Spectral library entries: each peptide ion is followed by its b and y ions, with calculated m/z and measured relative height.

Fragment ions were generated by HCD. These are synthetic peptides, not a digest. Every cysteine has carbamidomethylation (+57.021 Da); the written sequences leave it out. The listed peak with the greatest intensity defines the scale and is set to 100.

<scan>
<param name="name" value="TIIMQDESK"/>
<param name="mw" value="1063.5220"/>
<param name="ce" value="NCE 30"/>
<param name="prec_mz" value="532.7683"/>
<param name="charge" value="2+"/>
<m_z>147.113 215.139 234.145 328.223 363.187 425.702 478.214 606.273 737.313 850.398</m_z>
<I>9 39 5 7 5 4 9 15 45 100</I>
<assignment>"y1" "b2" "y2" "b3" "y3" "y7^2+" "y4" "y5" "y6" "y7"</assignment>
</scan>

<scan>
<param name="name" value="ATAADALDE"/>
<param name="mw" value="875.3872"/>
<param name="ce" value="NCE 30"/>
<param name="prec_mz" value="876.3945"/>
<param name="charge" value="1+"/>
<m_z>173.092 244.129 263.087 315.166 430.193 501.230 614.314 729.341</m_z>
<I>30 28 49 52 88 100 29 22</I>
<assignment>"b2" "b3" "y2" "b4" "b5" "b6" "b7" "b8"</assignment>
</scan>

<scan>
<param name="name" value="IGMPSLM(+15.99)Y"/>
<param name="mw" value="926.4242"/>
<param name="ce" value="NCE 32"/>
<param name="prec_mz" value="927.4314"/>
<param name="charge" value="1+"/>
<m_z>302.153 329.117 442.201 486.238 599.322 626.285 757.326</m_z>
<I>7 38 14 10 10 100 8</I>
<assignment>"b3" "y2" "y3" "b5" "b6" "y5" "y6"</assignment>
</scan>

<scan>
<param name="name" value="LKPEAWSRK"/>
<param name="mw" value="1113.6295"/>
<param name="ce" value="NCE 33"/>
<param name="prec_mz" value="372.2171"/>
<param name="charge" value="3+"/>
<m_z>147.113 242.186 288.666 303.214 324.185 388.706 390.246 437.233 468.282 501.280 576.325 647.362 776.405 873.458</m_z>
<I>9 5 2 5 4 3 33 44 1 9 38 100 82 15</I>
<assignment>"y1" "b2" "y4^2+" "y2" "y5^2+" "y6^2+" "y3" "y7^2+" "b4" "y8^2+" "y4" "y5" "y6" "y7"</assignment>
</scan>

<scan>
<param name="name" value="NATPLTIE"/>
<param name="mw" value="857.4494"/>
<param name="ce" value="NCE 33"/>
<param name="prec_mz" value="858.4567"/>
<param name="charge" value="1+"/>
<m_z>186.087 261.145 287.135 362.192 384.188 475.276 497.272 572.329 598.320 673.377</m_z>
<I>28 9 28 20 4 6 7 100 9 10</I>
<assignment>"b2" "y2" "b3" "y3" "b4" "y4" "b5" "y5" "b6" "y6"</assignment>
</scan>

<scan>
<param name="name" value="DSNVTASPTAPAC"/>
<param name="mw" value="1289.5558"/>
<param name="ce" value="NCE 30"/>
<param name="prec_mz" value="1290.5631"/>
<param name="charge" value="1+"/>
<m_z>179.048 250.086 317.109 347.138 416.178 418.175 517.225 588.262 616.276 675.294 703.308 944.432</m_z>
<I>7 6 5 100 10 25 4 8 52 15 12 6</I>
<assignment>"y1" "y2" "b3" "y3" "b4" "y4" "b5" "b6" "y6" "b7" "y7" "b10"</assignment>
</scan>

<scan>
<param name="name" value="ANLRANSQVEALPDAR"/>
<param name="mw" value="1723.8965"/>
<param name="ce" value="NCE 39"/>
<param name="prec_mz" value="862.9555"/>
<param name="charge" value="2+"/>
<m_z>175.119 186.087 246.156 299.171 428.225 455.272 458.236 477.759 642.357 727.385 771.400 827.437 855.443 870.468 1083.554 1085.559 1154.591 1199.601 1267.675 1270.639 1479.755</m_z>
<I>24 14 100 4 4 6 9 3 9 3 4 3 7 4 13 4 10 6 6 8 31</I>
<assignment>"y1" "b2" "y2" "b3" "b8^2+" "b4" "y4" "b9^2+" "y6" "b7" "y7" "y15^2+" "b8" "y8" "b10" "y10" "b11" "y11" "b12" "y12" "b14"</assignment>
</scan>

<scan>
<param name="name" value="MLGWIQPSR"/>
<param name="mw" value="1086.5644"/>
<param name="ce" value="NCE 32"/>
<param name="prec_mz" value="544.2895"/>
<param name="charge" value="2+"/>
<m_z>175.119 245.132 300.677 302.153 359.204 393.716 487.262 600.346 786.426 826.428 843.447 956.531</m_z>
<I>4 18 1 12 24 2 23 48 12 1 100 13</I>
<assignment>"y1" "b2" "y5^2+" "b3" "y3" "y6^2+" "y4" "y5" "y6" "b7" "y7" "y8"</assignment>
</scan>

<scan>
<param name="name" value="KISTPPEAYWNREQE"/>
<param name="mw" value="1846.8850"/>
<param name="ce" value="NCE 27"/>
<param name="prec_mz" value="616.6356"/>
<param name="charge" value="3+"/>
<m_z>148.060 242.186 276.119 312.689 329.218 377.211 405.162 412.729 430.266 431.196 494.261 512.728 527.319 561.263 587.301 675.306 709.820 722.373 753.414 786.894 824.451 850.923 861.385 987.515 1024.448 1095.485</m_z>
<I>67 5 8 7 4 13 3 16 23 22 5 9 22 17 8 82 20 13 43 25 72 27 100 46 28 10</I>
<assignment>"y1" "b2" "y2" "b6^2+" "b3" "b7^2+" "y3" "b8^2+" "b4" "y6^2+" "b9^2+" "y7^2+" "b5" "y4" "b10^2+" "y5" "y11^2+" "b12^2+" "b7" "b13^2+" "b8" "b14^2+" "y6" "b9" "y7" "y8"</assignment>
</scan>

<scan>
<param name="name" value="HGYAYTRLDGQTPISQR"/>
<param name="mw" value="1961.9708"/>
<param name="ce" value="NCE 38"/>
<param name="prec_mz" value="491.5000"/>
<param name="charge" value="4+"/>
<m_z>175.119 195.088 300.677 303.178 358.151 390.210 425.204 429.188 503.294 539.259 567.770 592.251 600.346 609.311 631.799 682.323 701.394 1134.533</m_z>
<I>36 62 24 7 19 92 8 16 61 30 26 7 100 3 20 3 2 3</I>
<assignment>"y1" "b2" "y5^2+" "y2" "b3" "y3" "b7^2+" "b4" "y4" "b9^2+" "b10^2+" "b5" "y5" "y16^3+" "b11^2+" "b12^2+" "y6" "b10"</assignment>
</scan>

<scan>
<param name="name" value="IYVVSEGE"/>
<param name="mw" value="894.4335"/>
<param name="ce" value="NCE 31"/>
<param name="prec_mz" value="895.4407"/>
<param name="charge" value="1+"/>
<m_z>148.060 205.082 277.155 334.124 376.223 421.157 475.292 520.225 619.293</m_z>
<I>2 9 100 5 78 10 6 8 3</I>
<assignment>"y1" "y2" "b2" "y3" "b3" "y4" "b4" "y5" "y6"</assignment>
</scan>

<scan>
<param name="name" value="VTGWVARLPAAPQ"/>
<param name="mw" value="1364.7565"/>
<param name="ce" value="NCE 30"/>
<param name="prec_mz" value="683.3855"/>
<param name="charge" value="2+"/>
<m_z>147.076 201.123 244.129 315.166 444.224 483.256 596.340 752.441 770.431 823.478 883.515 922.547 1051.605 1108.626 1122.642 1165.648</m_z>
<I>10 5 100 7 4 5 2 3 5 11 6 15 5 1 41 7</I>
<assignment>"y1" "b2" "y2" "y3" "b4" "y5" "y6" "y7" "b7" "y8" "b8" "y9" "b10" "y10" "b11" "y11"</assignment>
</scan>

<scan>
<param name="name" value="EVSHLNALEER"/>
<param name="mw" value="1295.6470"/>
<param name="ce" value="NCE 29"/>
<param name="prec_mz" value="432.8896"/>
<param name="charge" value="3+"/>
<m_z>175.119 273.648 304.162 433.204 491.259 534.775 546.288 566.293 617.325 680.336 731.368 751.373 844.452</m_z>
<I>15 3 31 100 4 8 25 1 10 1 8 4 8</I>
<assignment>"y1" "y4^2+" "y2" "y3" "y8^2+" "y9^2+" "y4" "b5" "y5" "b6" "y6" "b7" "y7"</assignment>
</scan>